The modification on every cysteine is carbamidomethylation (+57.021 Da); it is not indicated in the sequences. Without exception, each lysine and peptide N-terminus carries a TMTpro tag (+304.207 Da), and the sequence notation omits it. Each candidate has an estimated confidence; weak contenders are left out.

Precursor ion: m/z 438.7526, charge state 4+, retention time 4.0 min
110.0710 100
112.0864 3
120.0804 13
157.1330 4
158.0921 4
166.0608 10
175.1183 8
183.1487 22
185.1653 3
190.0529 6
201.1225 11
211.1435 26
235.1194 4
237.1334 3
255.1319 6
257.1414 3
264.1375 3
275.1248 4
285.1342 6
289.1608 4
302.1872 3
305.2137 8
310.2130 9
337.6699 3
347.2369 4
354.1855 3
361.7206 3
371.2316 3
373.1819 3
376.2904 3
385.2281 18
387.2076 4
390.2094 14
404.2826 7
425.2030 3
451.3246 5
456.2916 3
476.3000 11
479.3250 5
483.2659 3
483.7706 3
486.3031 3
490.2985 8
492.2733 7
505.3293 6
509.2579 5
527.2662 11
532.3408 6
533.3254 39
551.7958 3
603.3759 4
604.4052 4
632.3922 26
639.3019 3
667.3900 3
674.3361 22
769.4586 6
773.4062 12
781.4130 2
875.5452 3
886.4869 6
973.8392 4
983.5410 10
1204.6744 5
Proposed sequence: VEVHPLVFHTNR
Certainty: 99%
Alternatives: nothing close
Modified residues: only the fixed ones; Calculated mass: 1750.9803 Da; Precursor error: +0.6 ppm; Intensity explained: 79%; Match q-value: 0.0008; Organism: Homo sapiens; Observed mass: 1750.981 Da; Termini: one end was not made by the enzyme; Residues whose order the peaks leave open: none
Annotation:
110.0710 100 imm H
112.0864 3 imm R-NH3
120.0804 13 imm F
157.1330 4 ?
158.0921 4 y(1)-NH3
166.0608 10 ?
175.1183 8 y(1)
183.1487 22 int(PL-CO)
185.1653 3 ?
190.0529 6 ?
201.1225 11 ?
211.1435 26 int(PL)
235.1194 4 int(HP)
237.1334 3 int(VH)
255.1319 6 y(4)-H2O^2
257.1414 3 int(FH-CO)
264.1375 3 y(4)^2
275.1248 4 ?
285.1342 6 int(FH)
289.1608 4 y(2)
302.1872 3 ?
305.2137 8 cleaved tag
310.2130 9 int(PLV)
337.6699 3 y(5)^2
347.2369 4 ?
354.1855 3 ?
361.7206 3 ?
371.2316 3 ?
373.1819 3 y(3)-NH3
376.2904 3 a(1)
385.2281 18 b(4)^2
387.2076 4 y(6)^2
390.2094 14 y(3)
404.2826 7 b(1)
425.2030 3 ?
451.3246 5 ?
456.2916 3 ?
476.3000 11 ?
479.3250 5 ?
483.2659 3 y(8)-H2O^2
483.7706 3 y(8)-H2O^2 M+1
486.3031 3 ?
490.2985 8 b(6)^2
492.2733 7 y(8)^2
505.3293 6 a(2)
509.2579 5 y(4)-H2O
527.2662 11 y(4)
532.3408 6 ?
533.3254 39 b(2)
551.7958 3 y(9)-H2O^2
603.3759 4 ?
604.4052 4 ?
632.3922 26 b(3)
639.3019 3 ?
667.3900 3 ?
674.3361 22 y(5)
769.4586 6 b(4)
773.4062 12 y(6)
781.4130 2 ?
875.5452 3 ?
886.4869 6 y(7)
973.8392 4 ?
983.5410 10 y(8)
1204.6744 5 ?

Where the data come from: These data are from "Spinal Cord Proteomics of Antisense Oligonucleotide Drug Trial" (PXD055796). The sample derives from Homo sapiens. The sample: run type: fraction series; material: spinal cord tissue; extract: high-pH reversed-phase peptide fraction; fraction: 05. Proteins were subjected to digestion with trypsin. These are HCD spectra acquired on Orbitrap Astral.